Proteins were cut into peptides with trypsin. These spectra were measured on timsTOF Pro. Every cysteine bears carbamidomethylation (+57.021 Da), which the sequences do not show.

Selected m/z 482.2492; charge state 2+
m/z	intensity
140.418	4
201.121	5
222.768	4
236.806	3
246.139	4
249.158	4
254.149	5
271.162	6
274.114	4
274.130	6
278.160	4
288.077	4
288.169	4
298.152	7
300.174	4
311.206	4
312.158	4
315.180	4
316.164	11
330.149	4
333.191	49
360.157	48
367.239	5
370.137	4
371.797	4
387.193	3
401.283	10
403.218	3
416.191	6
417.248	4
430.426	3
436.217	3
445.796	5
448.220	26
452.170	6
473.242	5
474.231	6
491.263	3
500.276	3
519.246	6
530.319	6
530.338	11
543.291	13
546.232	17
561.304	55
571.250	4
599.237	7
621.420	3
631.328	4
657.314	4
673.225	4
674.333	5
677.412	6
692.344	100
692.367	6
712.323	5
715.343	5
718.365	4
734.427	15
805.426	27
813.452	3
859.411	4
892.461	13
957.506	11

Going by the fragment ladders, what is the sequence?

Precursor m/z 482.2492 at 2+ works out to 962.484 Da neutral mass.

y series, C-terminal end first, starting from the mass of water plus a proton (19.018):
y2 333.191: +314.173 = possibly K + W
y3 448.220: +115.029 = D
y4 561.304: +113.084 = L/I
y5 692.344: +131.040 = M
y6 805.426: +113.082 = L/I
y7 892.461: +87.035 = S
The last y ion falls 71.03 short of MH+, which corresponds to A

These steps get as far as ASLMLD{314.173}, leaving the gaps open. L stands for leucine or isoleucine, which have the same mass.

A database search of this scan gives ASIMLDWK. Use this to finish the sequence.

314.173: WK, 314.174 by calculation
Calculated mass 962.490 Da; observed 962.484 Da.

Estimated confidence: almost certain
Assigned peaks: {"254.15": "b3-18", "315.18": "y2-18", "316.16": "y2-17", "333.19": "y2", "360.16": "internal MLD", "403.22": "y6^2", "448.22": "y3", "473.24": "precursor-18^2", "543.29": "y4-18", "561.30": "y4", "674.33": "y5-18", "692.34": "y5", "805.43": "y6", "892.46": "y7"}